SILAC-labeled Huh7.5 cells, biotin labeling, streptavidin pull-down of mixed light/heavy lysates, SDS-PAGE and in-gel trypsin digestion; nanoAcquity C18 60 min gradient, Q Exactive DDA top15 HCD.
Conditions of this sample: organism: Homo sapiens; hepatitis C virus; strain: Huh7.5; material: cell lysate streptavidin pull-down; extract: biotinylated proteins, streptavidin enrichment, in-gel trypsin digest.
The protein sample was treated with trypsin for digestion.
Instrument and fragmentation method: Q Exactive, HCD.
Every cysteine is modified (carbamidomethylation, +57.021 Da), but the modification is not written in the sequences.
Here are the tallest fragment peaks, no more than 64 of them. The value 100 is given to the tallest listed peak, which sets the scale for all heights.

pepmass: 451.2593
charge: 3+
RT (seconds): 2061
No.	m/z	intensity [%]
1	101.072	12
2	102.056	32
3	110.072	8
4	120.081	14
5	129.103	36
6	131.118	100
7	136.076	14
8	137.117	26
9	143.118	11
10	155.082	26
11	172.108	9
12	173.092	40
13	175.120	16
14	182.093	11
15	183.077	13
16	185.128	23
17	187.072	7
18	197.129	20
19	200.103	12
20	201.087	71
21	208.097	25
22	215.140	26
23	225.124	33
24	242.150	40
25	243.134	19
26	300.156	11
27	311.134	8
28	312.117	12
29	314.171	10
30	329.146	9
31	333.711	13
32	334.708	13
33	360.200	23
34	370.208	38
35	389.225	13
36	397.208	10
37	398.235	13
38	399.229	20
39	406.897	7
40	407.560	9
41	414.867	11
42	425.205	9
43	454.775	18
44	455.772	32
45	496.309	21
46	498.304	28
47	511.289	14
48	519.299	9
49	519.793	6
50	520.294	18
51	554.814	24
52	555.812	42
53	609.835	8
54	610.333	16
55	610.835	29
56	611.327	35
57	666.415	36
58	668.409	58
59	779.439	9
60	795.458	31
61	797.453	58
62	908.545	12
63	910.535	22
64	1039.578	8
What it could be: no reliable match